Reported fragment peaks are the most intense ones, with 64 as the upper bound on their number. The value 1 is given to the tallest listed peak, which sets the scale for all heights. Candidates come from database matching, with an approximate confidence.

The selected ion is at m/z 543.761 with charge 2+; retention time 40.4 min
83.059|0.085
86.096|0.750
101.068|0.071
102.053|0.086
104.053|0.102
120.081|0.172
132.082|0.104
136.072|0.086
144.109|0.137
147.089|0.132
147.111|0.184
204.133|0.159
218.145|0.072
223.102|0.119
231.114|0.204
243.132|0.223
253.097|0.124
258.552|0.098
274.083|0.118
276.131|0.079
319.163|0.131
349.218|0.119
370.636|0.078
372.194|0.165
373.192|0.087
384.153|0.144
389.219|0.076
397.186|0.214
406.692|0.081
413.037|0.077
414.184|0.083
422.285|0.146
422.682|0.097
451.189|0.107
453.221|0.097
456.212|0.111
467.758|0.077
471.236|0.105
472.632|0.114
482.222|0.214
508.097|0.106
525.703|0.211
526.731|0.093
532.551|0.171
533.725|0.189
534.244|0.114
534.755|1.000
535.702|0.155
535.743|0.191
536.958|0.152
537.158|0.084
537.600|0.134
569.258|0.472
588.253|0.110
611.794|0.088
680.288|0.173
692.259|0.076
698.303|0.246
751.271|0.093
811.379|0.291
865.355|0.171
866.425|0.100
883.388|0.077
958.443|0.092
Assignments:
  534.755 parent-18(2+)
  86.096 immonium L/I
  569.258 y5
  811.379 y7
  698.303 y6
  243.132 LE internal
  397.186 y7-18(2+)
  482.222 y4
  147.111 y1
  680.288 y6-18
  120.081 immonium F
  865.355 b7-18
  372.194 b3-17
  204.133 y2
  319.163 y3
  588.253 b5-17
  958.443 y8
  102.053 immonium E
  136.072 immonium Y
  276.131 b2
  883.388 b7
  389.219 b3
Assignment: QFLESYDGK 0.99
Molecular formula: C49H71N11O17; Calculated monoisotopic mass: 1085.5029 Da; Protein: ATPase involved in flagella biogenesis (HFX_0016, I3R0K0); Species: Haloferax mediterranei; Observed mass: 1085.507 Da; Residues the ladder does not order: none

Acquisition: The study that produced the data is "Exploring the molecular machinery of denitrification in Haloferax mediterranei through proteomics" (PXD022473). Sample source (organism): Haloferax mediterranei ATCC 33500. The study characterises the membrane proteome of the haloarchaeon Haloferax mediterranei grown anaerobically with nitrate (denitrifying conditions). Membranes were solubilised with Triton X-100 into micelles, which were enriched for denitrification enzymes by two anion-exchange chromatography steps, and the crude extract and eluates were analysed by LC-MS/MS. The sample: strain: R-4 (ATCC 33500); material: membrane fraction (detergent micelles); genotype: wild type; treatment: anaerobic with 50 mM nitrate (denitrifying); time: 6 days anaerobic incubation; medium: 20% salt water with 0.5% yeast extract; extract: Triton X-100 solubilised membrane proteins; method: reversed-phase peptide LC, positive ESI QTOF, Auto MS/MS. Proteins were digested with trypsin. Tandem mass spectra were obtained by CID.